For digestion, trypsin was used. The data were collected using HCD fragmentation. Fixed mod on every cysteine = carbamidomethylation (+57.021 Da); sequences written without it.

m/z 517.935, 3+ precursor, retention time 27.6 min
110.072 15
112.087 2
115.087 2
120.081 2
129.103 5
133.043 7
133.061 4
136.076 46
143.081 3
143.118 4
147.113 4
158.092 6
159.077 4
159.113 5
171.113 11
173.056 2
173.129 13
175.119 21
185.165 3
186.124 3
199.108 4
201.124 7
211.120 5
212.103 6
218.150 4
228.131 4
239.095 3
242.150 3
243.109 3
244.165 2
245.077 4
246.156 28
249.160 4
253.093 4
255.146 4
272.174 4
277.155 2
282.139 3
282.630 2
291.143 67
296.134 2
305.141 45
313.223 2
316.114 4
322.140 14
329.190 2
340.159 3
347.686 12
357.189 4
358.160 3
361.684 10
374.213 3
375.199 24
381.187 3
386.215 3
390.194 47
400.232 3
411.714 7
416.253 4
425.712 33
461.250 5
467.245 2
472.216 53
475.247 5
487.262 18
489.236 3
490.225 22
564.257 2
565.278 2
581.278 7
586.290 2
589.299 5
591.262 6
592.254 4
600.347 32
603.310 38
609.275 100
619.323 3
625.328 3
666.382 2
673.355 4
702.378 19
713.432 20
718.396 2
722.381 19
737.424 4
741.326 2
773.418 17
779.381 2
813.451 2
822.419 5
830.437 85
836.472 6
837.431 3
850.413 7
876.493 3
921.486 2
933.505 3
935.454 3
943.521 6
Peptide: AREDHIGAVLDEAR
Probability: 99%
Molecular formula: C64H106N22O23
Theoretical neutral mass: 1550.7801 Da
Neutral mass: 1550.783 Da
Interpreted peaks: b(5) at 609.275, y(8) at 830.437, b(4) at 472.216, b(7)^2 at 390.194, b(5)^2 at 305.141, y(5) at 603.310, b(8)^2 at 425.712, y(2) at 246.156, y(3) at 375.199, y(4) at 490.225, y(1) at 175.119, y(6) at 702.378, y(7) at 773.418, Imm-H at 110.072, int(IG) at 171.113, b(6)^2 at 361.684, a(5) at 581.278, b(8) at 850.413, b(5)-H2O at 591.262, y(1)-NH3 at 158.092, y(9) at 943.521, b(11)^2 at 589.299, b(2)-NH3 at 211.120, b(9)^2 at 475.247, a(8) at 822.419, int(IG-CO) at 143.118, int(ED) at 245.077, b(3) at 357.189, int(DH) at 253.093, b(5)-NH3 at 592.254, int(DEA) at 316.114, int(IGA) at 242.150, b(3)-NH3 at 340.159, b(7)-H2O^2 at 381.187, int(LDE) at 358.160, b(5)-H2O^2 at 296.134, b(7) at 779.381, Imm-R-NH3 at 112.087, y(5)-NH3 at 586.290, a(3) at 329.190